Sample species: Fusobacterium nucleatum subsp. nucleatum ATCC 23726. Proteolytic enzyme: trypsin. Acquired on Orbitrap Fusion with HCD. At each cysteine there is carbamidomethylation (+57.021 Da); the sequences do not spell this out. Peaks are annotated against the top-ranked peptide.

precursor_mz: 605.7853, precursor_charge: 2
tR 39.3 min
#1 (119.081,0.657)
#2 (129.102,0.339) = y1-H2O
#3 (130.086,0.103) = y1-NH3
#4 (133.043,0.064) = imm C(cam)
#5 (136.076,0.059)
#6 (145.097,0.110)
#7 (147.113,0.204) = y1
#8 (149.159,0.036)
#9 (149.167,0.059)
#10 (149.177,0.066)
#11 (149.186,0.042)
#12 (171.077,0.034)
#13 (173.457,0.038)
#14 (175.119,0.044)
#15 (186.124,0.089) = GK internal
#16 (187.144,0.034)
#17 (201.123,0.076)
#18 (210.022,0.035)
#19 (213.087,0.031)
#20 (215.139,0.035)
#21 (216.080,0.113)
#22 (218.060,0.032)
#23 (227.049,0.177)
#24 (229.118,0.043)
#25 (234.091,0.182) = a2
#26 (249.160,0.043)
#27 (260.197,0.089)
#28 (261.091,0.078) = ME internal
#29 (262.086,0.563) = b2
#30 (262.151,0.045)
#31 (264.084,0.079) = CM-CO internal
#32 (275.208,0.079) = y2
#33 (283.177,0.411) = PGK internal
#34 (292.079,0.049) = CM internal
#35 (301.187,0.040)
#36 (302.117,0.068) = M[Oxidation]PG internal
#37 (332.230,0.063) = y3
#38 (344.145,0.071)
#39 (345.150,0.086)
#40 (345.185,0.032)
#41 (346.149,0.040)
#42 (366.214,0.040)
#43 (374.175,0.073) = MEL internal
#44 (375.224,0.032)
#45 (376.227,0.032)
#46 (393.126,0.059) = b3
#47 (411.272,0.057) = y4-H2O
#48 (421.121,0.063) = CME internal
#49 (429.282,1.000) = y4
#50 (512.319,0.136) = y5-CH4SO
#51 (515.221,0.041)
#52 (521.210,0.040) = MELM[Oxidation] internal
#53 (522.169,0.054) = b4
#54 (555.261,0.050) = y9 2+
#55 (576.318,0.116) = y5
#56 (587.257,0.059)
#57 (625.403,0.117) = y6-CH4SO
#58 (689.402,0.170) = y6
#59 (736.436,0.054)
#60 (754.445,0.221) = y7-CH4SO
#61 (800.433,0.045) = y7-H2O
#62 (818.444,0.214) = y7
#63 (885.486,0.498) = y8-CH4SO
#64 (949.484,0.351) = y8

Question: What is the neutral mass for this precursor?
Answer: With 1.00728 as the proton mass, (m/z − 1.00728) × 2 = 1209.556 Da.

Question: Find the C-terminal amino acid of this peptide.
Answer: Lysine (K)

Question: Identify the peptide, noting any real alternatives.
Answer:
1. TCMELM[Oxidation]PGKK [high, 99%]

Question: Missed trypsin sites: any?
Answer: Uncut after K9; total 1.

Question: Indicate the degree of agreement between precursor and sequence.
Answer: theoretical_mz=605.7851; error=+0.4 ppm.

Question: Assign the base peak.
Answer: m/z 429.282 is labelled y4, which refers to the last 4 residues (PGKK), charge 1+.